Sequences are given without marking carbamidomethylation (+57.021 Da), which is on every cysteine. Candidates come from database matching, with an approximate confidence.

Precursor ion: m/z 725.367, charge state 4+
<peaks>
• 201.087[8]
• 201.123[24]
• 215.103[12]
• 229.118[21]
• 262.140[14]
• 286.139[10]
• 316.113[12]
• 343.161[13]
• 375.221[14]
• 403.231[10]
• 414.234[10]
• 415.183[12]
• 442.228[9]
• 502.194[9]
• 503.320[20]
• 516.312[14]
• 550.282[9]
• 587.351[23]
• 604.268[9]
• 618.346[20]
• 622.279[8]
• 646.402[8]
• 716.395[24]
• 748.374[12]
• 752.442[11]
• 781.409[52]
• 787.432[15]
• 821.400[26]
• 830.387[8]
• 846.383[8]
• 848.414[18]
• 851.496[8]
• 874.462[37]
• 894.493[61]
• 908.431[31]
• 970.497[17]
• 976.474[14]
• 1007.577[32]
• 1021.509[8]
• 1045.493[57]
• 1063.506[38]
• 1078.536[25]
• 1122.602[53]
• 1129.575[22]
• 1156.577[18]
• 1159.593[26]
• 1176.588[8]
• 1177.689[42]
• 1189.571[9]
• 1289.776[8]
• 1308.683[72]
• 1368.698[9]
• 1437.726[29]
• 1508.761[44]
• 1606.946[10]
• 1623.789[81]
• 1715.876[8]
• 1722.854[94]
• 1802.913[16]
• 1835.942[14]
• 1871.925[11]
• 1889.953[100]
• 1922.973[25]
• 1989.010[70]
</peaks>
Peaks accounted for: [(201.087, "internal AE"), (201.123, "a2"), (215.103, "internal VD"), (229.118, "b2"), (262.140, "y2"), (286.139, "internal VDA"), (316.113, "internal DAE"), (343.161, "b3"), (375.221, "y3"), (414.234, "a4"), (415.183, "internal VDAE"), (442.228, "b4"), (502.194, "internal DAEW"), (503.320, "y4"), (618.346, "y5"), (781.409, "y6"), (848.414, "b7"), (894.493, "y7"), (976.474, "b8"), (1007.577, "y8"), (1045.493, "b9-H2O"), (1063.506, "b9"), (1122.602, "y9"), (1176.588, "b10"), (1189.571, "b20-H2O^2"), (1308.683, "y10"), (1437.726, "y11"), (1508.761, "y12"), (1623.789, "y13"), (1722.854, "y14"), (1835.942, "y15"), (1922.973, "y16")]
Sequence: LDNVKDYQSIVDAEWDILYDKLDK
Estimated probability: 99%
Other possibilities: none
Modified residues: none
Protein: T-complex protein 1 subunit eta (NEMVEDRAFT_v1g238513, A7RIF0)
Residues: 256-279
Organism: Nematostella vectensis
Order not fixed by the main ion series: L1-D2, K5-Y7, D23-K24

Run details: The sample analysed here came from Nematostella vectensis. Digestion protease: trypsin. The instrument used was Q Exactive. The software merged each recognised isotope cluster into one peak at charge 1.